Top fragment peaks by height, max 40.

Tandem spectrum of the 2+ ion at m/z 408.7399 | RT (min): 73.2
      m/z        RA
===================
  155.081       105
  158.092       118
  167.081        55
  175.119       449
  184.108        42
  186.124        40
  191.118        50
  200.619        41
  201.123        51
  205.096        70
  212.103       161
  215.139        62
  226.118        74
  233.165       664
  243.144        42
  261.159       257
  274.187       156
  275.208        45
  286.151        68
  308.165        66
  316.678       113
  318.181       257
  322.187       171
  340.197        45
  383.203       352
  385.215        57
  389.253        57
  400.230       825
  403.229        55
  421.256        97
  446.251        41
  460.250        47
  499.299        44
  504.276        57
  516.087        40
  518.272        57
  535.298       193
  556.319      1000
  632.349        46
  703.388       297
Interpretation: LFGVPGAR [very strong, 99%]
PTMs: none | Formula: C38H61N11O9 | Calculated mass: 815.4654 Da | Share of listed intensity explained: 71% | Backbone bonds with an ion: 5 of 7 | Protein match: Catalase (SPO2184, Q5LRE6) | Species: Ruegeria pomeroyi | Observed mass: 815.465 Da
Fragment annotation:
  556.319 y6
  400.230 y4
  233.165 a2
  175.119 y1
  383.203 y4-NH3
  703.388 y7
  261.159 b2
  318.181 b3
  158.092 y1-NH3
  155.081 int PG
  226.118 int PGA
  205.096 int FG
  286.151 y3-NH3
  499.299 y5
  200.619 y4^2

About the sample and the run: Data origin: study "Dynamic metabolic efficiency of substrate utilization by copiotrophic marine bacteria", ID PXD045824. Species in the dataset: Alteromonas macleodii and Ruegeria pomeroyi DSS-3. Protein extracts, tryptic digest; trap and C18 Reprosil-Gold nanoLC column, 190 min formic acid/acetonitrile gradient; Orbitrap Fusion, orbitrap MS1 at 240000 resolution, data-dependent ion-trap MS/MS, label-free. Experimental condition: strain: DSS-3; material: cells; medium: acetate. Digest: trypsin. Source instrument: Orbitrap Fusion.